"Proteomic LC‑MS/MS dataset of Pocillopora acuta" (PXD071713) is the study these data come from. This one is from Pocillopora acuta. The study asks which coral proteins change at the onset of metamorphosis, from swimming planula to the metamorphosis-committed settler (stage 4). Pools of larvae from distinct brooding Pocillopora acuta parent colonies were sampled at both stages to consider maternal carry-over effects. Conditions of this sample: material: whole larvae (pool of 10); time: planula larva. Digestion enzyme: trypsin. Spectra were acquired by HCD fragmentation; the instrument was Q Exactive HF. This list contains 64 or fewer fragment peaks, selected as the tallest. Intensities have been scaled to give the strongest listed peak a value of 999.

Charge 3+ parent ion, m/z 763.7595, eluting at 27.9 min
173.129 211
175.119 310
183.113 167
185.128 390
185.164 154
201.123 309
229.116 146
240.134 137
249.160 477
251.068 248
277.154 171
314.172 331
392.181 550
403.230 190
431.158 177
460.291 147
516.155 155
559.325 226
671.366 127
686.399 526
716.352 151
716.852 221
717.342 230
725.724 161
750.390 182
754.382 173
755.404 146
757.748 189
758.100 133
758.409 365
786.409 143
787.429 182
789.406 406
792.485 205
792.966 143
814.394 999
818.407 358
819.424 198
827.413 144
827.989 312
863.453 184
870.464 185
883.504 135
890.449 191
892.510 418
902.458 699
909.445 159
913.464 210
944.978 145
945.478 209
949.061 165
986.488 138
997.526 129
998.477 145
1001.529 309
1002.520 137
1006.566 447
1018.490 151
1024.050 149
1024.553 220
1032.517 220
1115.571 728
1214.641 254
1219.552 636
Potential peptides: {"LYDIEASKVNTLIRPDGQKK with an M+1 precursor": "90%"}
Molecular formula: C101H170N28O32
Monoisotopic mass: 2287.2536 Da
Intensity explained: 27%
Bond coverage: 5 of 19
What each peak is: y4 = 460.291, y15++ = 827.989, y16++ = 892.510, y17++ = 949.061, y18++ = 1006.566, b2 = 277.154, b3 = 392.181, y16-H2O++ = 883.504, b9-H2O = 1001.529, b9-NH3 = 1002.520, b10-H2O = 1115.571, a2 = 249.160, parent-NH3+++ = 757.748, int(IEA) = 314.172